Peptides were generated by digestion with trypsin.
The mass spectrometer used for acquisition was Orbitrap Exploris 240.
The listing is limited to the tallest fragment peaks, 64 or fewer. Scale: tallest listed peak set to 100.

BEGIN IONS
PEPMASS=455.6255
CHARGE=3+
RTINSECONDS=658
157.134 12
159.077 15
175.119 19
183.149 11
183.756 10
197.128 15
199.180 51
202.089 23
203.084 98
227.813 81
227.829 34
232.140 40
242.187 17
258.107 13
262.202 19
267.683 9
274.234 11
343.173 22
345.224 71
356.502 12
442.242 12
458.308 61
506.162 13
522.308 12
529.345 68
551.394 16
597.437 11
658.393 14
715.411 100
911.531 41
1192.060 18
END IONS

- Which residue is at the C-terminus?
  R = arginine.

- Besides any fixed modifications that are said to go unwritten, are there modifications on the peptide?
  Modifications to report: none.

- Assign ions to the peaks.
  - 175.119: y1
- 232.140: y2
- 345.224: y3
- 458.308: y4
- 529.345: y5
- 658.393: y6
- 715.411: y7
- 911.531: y9
- 551.394: b5
- 267.683: b5-NH3²⁺
- 199.180: a2
- 197.128: internal VP
- 242.187: internal LK
- 258.107: internal GEA

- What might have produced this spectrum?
  LLKVPVGEALIGR
Probability: 0.99

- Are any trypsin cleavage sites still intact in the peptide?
  1; cleavage was missed after K3.

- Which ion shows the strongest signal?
  m/z: 715.411 | Ion: y7 | Description: the last 7 residues (GEALIGR), charge 1+

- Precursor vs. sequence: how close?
  Theoretical m/z 455.6257; mass error -0.3 ppm.